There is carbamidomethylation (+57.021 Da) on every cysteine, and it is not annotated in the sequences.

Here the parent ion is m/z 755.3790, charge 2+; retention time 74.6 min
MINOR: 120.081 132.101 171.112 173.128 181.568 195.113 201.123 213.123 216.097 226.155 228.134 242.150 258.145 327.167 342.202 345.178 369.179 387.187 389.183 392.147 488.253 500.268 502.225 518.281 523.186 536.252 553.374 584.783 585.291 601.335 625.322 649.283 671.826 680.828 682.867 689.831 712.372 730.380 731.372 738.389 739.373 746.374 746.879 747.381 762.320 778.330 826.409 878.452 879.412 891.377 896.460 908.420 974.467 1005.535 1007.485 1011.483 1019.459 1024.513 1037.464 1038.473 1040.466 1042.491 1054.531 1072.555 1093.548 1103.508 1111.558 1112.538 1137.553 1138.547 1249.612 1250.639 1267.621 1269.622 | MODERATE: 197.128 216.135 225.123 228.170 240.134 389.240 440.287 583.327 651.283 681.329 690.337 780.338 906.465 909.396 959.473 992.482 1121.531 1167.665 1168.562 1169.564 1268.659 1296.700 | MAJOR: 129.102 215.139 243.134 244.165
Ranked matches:
* ELVKMEFDEKEL [very strong]
Formula: C67H108N14O23S; Precursor mass error: +0.1 ppm; Share of listed intensity explained: 37%; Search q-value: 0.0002; Protein match: Dynamin-1 (DNM1, Q05193); Organism: Homo sapiens
Identified fragments: 120.081: imm(F), 132.101: y1, 215.139: a2, 225.123: b2-H2O, 243.134: b2, 342.202: b3, 369.179: EKE-H2O internal, 387.187: EKE internal, 389.183: KME internal, 389.240: y3, 392.147: EFD internal, 488.253: VKME internal, 500.268: y4-H2O, 518.281: y4, 523.186: MEFD internal, 536.252: KMEF internal, 583.327: b5-H2O, 584.783: y9^2+, 601.335: b5, 680.828: b11-H2O^2+, 681.329: b11-NH3^2+, 689.831: b11^2+, 712.372: b6-H2O, 730.380: b6, 746.374: precursor-H2O^2+, 746.879: precursor-H2O^2+ M+1, 747.381: precursor-H2O^2+ M+2, 974.467: b8-H2O, 992.482: b8, 1040.466: y8, 1103.508: b9-H2O, 1121.531: b9, 1168.562: y9, 1169.564: y9 M+1, 1249.612: b10, 1267.621: y10

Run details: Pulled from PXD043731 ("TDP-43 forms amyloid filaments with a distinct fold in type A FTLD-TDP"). The sample derives from Homo sapiens. Sarkosyl-insoluble, pronase-treated TDP-43 filaments dissolved in HFIP, reduced, alkylated, chymotrypsin-digested, STAGE-tip fractionated; nanoLC C18 (HSS T3) on Orbitrap Eclipse, DDA HCD MS2. Enzyme used for proteolysis: chymotrypsin. Which instrument and fragmentation? Orbitrap Eclipse and HCD.